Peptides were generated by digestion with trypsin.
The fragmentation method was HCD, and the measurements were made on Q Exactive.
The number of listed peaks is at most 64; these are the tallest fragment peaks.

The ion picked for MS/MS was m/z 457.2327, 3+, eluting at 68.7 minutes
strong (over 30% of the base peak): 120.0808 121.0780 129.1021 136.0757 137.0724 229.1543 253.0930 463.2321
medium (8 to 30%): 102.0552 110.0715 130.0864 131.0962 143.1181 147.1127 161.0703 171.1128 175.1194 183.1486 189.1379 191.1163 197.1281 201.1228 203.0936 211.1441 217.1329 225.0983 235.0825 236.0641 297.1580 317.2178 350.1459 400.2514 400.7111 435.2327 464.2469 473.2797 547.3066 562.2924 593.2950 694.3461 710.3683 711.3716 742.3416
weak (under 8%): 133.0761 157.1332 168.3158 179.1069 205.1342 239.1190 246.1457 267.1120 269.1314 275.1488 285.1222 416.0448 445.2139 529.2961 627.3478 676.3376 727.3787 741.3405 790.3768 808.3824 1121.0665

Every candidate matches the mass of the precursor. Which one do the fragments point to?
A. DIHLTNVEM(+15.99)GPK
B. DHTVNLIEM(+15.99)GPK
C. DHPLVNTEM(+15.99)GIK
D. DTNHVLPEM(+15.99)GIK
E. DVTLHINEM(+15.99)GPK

C, which is DHPLVNTEM(+15.99)GIK. The matched b and y ions number 4 for A, 2 for B, 11 for C, 4 for D and 1 for E.

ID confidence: 0.99
Peak assignments:
imm E 102.0552
imm H 110.0715
y1-H2O 129.1021
y1-NH3 130.0864
y1 147.1127
a2 225.0983
b2-H2O 235.0825
b2 253.0930
y3 317.2178
b3 350.1459
y4-CH4SO 400.2514
a4 435.2327
b4-H2O 445.2139
b4 463.2321
y4 464.2469
y5-CH4SO 529.2961
b5 562.2924
y5 593.2950
b6 676.3376
y6 694.3461
y7-H2O 790.3768
y7 808.3824